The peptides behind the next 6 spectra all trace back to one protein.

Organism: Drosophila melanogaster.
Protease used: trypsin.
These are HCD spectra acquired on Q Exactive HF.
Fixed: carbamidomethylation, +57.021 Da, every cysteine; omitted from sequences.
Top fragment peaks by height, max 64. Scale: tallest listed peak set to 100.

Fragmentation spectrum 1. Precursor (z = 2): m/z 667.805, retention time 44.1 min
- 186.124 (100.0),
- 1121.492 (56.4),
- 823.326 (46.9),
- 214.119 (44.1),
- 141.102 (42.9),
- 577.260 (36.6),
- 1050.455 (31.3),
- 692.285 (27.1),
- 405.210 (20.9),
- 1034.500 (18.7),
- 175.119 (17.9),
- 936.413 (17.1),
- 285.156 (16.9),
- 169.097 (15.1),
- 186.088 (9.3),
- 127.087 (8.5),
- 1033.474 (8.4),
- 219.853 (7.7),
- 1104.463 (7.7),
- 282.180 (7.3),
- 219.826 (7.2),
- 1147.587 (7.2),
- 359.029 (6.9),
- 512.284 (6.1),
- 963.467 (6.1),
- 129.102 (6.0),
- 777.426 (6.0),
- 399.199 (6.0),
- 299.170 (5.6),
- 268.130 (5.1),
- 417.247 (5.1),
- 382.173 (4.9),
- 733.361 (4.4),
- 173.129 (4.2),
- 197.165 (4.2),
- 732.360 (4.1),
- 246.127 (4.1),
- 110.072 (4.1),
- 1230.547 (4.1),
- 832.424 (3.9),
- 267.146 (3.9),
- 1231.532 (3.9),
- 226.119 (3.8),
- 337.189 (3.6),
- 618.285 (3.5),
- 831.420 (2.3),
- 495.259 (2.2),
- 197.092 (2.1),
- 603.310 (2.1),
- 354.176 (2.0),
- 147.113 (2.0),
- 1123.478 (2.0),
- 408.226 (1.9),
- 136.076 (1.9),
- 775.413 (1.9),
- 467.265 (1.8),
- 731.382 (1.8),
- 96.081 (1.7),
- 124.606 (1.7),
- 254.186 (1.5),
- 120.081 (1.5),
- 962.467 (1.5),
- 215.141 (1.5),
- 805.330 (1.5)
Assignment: NVANLMDGDTER - 0.99
Fragment ions: a(2) = 186.124, y(10) = 1121.492, y(7) = 823.326, b(2) = 214.119, y(5) = 577.260, y(9) = 1050.455, y(6) = 692.285, y(3) = 405.210, y(1) = 175.119, y(8) = 936.413, b(3) = 285.156, internal AN = 186.088, y(10)-17 = 1104.463, b(5) = 512.284, b(4) = 399.199, internal ANL = 299.170, b(3)-17 = 268.130, b(4)-17 = 382.173, b(3)-18 = 267.146, b(5)-17 = 495.259, b(2)-17 = 197.092

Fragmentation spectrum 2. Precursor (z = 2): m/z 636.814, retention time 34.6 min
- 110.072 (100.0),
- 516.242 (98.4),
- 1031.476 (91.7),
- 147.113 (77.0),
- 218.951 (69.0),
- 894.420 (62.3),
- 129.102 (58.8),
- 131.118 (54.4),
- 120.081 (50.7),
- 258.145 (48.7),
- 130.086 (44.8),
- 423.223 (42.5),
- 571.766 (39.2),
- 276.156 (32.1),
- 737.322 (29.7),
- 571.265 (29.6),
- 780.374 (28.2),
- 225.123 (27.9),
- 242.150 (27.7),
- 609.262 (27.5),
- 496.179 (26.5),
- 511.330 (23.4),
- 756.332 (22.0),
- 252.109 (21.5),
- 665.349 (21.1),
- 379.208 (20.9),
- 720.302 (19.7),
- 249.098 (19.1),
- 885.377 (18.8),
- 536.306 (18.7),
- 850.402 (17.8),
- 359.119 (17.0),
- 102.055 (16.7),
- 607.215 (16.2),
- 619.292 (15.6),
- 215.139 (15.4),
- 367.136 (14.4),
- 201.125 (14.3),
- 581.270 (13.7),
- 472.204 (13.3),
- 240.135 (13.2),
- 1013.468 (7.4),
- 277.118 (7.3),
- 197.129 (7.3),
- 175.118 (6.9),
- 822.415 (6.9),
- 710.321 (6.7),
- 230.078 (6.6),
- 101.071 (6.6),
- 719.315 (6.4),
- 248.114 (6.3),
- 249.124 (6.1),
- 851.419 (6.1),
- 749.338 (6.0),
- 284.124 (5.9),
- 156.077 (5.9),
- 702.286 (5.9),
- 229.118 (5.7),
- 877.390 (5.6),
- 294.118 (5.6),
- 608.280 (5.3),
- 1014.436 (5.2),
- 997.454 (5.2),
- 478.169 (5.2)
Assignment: IQHNDEIFEK - 0.99
Fragment ions: H immonium = 110.072, y(8)^2+ = 516.242, y(8) = 1031.476, y(1) = 147.113, y(7) = 894.420, y(1)-18 = 129.102, F immonium = 120.081, y(2)-18 = 258.145, y(1)-17 = 130.086, y(3) = 423.223, y(9)-17^2+ = 571.766, y(2) = 276.156, b(6) = 737.322, y(9)-18^2+ = 571.265, y(6) = 780.374, b(2)-17 = 225.123, b(2) = 242.150, internal HNDE = 496.179, internal HN = 252.109, y(5) = 665.349, b(3) = 379.208, b(6)-17 = 720.302, y(4) = 536.306, b(7) = 850.402, internal NDE = 359.119, E immonium = 102.055, internal HND = 367.136, internal NDEI = 472.204, y(8)-18 = 1013.468, internal FE = 277.118, internal ND = 230.078, Q immonium = 101.071, b(6)-18 = 719.315, internal FE-28 = 249.124, y(7)-17 = 877.390, b(5) = 608.280

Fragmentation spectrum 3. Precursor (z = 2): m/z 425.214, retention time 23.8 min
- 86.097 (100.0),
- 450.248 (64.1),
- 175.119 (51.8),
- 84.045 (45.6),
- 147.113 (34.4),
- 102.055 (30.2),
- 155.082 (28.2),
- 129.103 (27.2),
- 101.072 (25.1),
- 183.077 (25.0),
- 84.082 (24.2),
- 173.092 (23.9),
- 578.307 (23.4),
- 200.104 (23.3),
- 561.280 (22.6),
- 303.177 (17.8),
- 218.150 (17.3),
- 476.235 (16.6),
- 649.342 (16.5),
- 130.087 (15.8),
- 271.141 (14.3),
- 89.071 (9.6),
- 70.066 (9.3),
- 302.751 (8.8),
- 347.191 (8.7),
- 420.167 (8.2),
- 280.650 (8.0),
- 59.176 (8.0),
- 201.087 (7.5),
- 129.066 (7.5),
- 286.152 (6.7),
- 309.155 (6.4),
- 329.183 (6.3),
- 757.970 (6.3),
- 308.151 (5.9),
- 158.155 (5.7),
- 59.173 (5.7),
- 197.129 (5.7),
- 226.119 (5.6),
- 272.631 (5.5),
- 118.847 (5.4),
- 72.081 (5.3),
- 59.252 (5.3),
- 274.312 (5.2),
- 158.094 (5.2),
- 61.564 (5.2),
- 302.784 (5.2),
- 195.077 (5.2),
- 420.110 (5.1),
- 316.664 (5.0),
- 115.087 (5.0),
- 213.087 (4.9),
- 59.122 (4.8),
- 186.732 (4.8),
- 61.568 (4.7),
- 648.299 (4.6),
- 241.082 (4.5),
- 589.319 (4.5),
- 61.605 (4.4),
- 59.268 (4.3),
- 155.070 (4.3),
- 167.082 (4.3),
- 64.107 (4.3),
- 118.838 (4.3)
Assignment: EAAQFQR - 0.99
Fragment ions: y(3) = 450.248, y(1) = 175.119, E-18 immonium = 84.045, a(1) = 102.055, Q immonium = 101.072, b(2)-18 = 183.077, a(2) = 173.092, y(4) = 578.307, y(4)-17 = 561.280, y(2) = 303.177, y(5) = 649.342, internal AAQ = 271.141, b(2) = 201.087, y(2)-17 = 286.152, y(1)-17 = 158.094, y(5)-17^2+ = 316.664

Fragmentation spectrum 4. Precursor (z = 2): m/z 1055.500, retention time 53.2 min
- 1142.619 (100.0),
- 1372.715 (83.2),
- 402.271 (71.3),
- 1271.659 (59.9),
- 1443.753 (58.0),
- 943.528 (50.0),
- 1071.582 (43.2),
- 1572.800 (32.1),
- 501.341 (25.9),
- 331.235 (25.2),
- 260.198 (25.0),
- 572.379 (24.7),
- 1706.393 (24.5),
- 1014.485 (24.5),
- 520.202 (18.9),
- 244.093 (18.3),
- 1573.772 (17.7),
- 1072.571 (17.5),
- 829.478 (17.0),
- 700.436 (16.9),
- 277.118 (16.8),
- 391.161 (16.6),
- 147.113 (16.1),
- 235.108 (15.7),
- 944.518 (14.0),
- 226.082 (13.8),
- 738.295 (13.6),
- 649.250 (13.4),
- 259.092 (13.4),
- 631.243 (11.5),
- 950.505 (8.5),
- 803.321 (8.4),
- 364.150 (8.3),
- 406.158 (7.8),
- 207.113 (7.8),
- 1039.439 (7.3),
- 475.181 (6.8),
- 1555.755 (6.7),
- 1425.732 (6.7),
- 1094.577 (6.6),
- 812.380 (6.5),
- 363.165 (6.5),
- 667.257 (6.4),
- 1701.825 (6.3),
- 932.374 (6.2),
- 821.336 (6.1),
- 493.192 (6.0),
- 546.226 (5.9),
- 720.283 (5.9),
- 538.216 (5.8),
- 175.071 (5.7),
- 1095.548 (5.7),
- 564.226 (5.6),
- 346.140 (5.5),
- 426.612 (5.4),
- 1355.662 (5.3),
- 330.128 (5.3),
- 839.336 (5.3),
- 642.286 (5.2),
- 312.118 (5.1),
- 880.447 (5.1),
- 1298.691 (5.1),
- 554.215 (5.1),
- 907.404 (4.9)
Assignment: SSSFEEATEAQNEQAVAALK - 0.99
Fragment ions: y(11) = 1142.619, y(13) = 1372.715, y(4) = 402.271, y(12) = 1271.659, y(14) = 1443.753, y(9) = 943.528, y(10) = 1071.582, y(15) = 1572.800, y(5) = 501.341, y(3) = 331.235, y(2) = 260.198, y(6) = 572.379, b(5)-18 = 520.202, b(3)-18 = 244.093, y(8) = 829.478, y(7) = 700.436, internal FE = 277.118, b(4)-18 = 391.161, y(1) = 147.113, internal SF = 235.108, b(7) = 738.295, b(6)-18 = 649.250, internal EE = 259.092, internal SFE = 364.150, internal SF-28 = 207.113, y(15)-17 = 1555.755, y(14)-18 = 1425.732, b(6) = 667.257, y(16) = 1701.825, b(8)-18 = 821.336, internal SFEE = 493.192, b(7)-18 = 720.283, b(5) = 538.216, b(2) = 175.071, internal SFE-18 = 346.140, internal EEA = 330.128, b(8) = 839.336, internal EEA-18 = 312.118

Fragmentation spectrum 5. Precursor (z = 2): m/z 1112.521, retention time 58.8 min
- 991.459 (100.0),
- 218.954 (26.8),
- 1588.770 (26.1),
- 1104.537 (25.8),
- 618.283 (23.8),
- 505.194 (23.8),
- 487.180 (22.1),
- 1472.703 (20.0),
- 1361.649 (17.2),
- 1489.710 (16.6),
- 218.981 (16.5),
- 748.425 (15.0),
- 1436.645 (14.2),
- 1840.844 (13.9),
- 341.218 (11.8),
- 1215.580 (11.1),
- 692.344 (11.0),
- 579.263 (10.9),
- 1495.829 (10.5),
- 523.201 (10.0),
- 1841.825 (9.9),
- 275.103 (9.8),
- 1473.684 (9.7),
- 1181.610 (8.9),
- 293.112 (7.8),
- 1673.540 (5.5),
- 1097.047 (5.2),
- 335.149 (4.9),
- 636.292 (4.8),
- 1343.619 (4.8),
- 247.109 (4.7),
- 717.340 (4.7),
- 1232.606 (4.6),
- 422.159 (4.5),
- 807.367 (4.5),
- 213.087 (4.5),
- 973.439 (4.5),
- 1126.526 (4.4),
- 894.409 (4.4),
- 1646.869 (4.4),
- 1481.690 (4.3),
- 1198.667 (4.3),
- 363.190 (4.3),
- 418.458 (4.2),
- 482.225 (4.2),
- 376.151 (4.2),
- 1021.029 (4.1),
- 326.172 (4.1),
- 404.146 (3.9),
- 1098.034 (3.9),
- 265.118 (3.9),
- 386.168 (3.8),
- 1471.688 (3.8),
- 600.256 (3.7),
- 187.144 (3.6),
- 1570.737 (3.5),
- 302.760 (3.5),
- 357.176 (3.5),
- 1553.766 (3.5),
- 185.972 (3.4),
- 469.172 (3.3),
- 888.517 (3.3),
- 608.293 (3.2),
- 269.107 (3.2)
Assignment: EYETIVQEQLPSDLSESEK - 0.90
Fragment ions: y(9) = 991.459, y(14) = 1588.770, y(10) = 1104.537, b(5)-18 = 618.283, b(4)-18 = 505.194, y(13)-17 = 1472.703, y(12) = 1361.649, y(13) = 1489.710, internal IVQ = 341.218, b(10)-18 = 1215.580, y(6) = 692.344, y(5) = 579.263, b(4) = 523.201, b(2)-18 = 275.103, b(2) = 293.112, b(5) = 636.292, y(12)-18 = 1343.619, b(6)-18 = 717.340, y(11) = 1232.606, b(3) = 422.159, y(7) = 807.367, y(9)-18 = 973.439, y(8) = 894.409, y(3) = 363.190, b(3)-18 = 404.146, a(2) = 265.118, internal QEQ = 386.168, y(13)-18 = 1471.688, y(14)-18 = 1570.737, internal VQE = 357.176, y(11)-17^2+ = 608.293

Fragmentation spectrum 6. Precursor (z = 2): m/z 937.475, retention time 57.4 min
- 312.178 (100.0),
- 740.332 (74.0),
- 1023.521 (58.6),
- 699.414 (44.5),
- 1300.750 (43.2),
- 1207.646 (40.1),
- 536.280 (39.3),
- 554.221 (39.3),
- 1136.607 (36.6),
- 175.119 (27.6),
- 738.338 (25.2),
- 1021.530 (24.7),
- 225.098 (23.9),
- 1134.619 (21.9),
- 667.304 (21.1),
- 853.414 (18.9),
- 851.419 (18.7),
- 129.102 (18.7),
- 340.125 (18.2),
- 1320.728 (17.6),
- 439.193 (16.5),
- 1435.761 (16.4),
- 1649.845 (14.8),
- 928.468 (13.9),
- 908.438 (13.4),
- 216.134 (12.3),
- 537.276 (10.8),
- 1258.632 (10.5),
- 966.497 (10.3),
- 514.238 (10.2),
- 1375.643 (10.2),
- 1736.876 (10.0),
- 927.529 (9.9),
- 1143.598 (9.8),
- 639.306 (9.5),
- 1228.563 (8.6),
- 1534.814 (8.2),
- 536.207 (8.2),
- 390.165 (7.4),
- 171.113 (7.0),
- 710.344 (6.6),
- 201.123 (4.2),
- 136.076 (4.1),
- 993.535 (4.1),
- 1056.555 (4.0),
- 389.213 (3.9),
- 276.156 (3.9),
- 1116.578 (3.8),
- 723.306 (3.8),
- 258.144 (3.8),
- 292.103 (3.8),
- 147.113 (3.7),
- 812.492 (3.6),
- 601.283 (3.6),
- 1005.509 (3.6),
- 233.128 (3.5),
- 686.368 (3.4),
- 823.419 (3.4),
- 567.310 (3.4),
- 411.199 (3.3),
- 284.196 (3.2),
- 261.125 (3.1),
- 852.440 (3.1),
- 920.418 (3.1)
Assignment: HSDVDIALGLIPESDHR - 0.99
Fragment ions: y(2) = 312.178, y(6) = 740.332, y(9) = 1023.521, y(11) = 1207.646, b(5) = 554.221, y(10) = 1136.607, y(1) = 175.119, b(7) = 738.338, b(10) = 1021.530, b(2) = 225.098, b(11) = 1134.619, b(6) = 667.304, y(7) = 853.414, b(8) = 851.419, b(3) = 340.125, y(12) = 1320.728, b(4) = 439.193, y(13) = 1435.761, y(15) = 1649.845, prec-18^2+ = 928.468, b(9) = 908.438, y(8) = 966.497, y(4) = 514.238, y(16) = 1736.876, a(6) = 639.306, y(14) = 1534.814, b(5)-18 = 536.207, internal LG = 171.113, a(7) = 710.344, a(10) = 993.535, y(6)-17 = 723.306, y(9)-18 = 1005.509, a(4) = 411.199, internal LGL = 284.196

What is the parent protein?
Limpet, isoform K (Lmpt, Q7KUQ6).